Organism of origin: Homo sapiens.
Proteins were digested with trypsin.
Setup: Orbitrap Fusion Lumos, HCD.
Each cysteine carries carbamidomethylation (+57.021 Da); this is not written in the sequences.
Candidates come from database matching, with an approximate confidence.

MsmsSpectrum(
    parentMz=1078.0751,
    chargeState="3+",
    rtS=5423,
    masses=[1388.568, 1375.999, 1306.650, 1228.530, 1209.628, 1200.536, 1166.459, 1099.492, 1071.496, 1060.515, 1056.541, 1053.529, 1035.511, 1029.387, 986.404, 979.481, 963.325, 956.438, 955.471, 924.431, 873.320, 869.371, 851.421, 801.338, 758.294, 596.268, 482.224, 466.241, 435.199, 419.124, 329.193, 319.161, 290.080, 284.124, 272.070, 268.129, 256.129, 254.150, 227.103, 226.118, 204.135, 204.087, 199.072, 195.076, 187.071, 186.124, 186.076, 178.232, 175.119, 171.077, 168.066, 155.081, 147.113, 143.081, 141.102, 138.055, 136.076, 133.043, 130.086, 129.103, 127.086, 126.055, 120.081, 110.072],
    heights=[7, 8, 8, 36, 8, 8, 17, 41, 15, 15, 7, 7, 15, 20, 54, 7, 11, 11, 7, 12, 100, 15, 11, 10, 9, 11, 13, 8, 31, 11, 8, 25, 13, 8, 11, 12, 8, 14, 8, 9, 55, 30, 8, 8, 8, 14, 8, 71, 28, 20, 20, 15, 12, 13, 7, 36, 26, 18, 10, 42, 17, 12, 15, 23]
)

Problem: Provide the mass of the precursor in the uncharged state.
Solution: The expression (m/z − 1.00728) × 3 evaluates to 3231.203 Da.

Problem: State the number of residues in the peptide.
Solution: Its length is 25 residues.

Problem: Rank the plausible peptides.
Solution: RYDYCDILECEEECMHCSGENYDGK
Reliability: 99%

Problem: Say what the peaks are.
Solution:
110.07 → immonium H
129.10 → y1-H2O
130.09 → y1-NH3
133.04 → immonium C(cam)
136.08 → immonium Y
147.11 → y1
186.12 → y2-H2O
187.07 → GE internal
204.14 → y2
272.07 → EC-H2O internal
290.08 → EC internal
319.16 → y3
419.12 → ECE internal
435.20 → b3
482.22 → y4
596.27 → y5
758.29 → b5
869.37 → y8
873.32 → b6
986.40 → b7
1029.39 → y9
1071.50 → a8
1099.49 → b8
1166.46 → y10
1200.54 → a9
1228.53 → b9
1376.00 → b21++
1388.57 → b10

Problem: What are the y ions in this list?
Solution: y1, y2, y3, y4, y5, y8, y9 and y10.

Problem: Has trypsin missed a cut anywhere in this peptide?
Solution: The number of missed sites is 1: after R1.